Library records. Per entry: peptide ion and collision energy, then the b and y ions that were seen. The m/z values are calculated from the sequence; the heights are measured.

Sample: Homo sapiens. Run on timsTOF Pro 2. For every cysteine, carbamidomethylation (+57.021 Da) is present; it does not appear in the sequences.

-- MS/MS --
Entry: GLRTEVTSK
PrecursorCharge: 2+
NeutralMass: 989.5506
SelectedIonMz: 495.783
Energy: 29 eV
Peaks
844.452[90] (b8)
820.452[68] (y7)
757.420[100] (b7)
664.351[32] (y6)
656.373[46] (b6)
557.304[68] (b5)
434.261[64] (y4)
428.262[77] (b4)
335.193[78] (y3)
234.145[61] (y2)

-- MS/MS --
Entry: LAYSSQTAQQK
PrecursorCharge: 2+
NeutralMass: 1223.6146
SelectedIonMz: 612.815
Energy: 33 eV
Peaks
1111.538[75] (y10)
1040.501[60] (y9)
790.405[66] (y7)
703.373[87] (y6)
575.315[100] (y5)

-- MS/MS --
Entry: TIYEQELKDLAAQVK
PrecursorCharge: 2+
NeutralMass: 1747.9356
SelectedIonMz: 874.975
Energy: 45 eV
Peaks
1304.673[56] (b11)
1242.705[60] (y11)
877.430[91] (b7)
744.425[84] (y7)
629.398[100] (y6)

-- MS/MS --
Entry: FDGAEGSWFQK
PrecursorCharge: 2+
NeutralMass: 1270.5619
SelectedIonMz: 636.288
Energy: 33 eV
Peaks
1125.464[42] (b10)
1124.501[52] (y10)
1009.474[55] (y9)
952.452[74] (y8)
881.415[51] (y7)
752.373[66] (y6)
695.351[52] (y5)
608.319[42] (y4)
520.204[31] (b5)
391.161[78] (b4)
320.124[100] (b3)
263.103[72] (b2)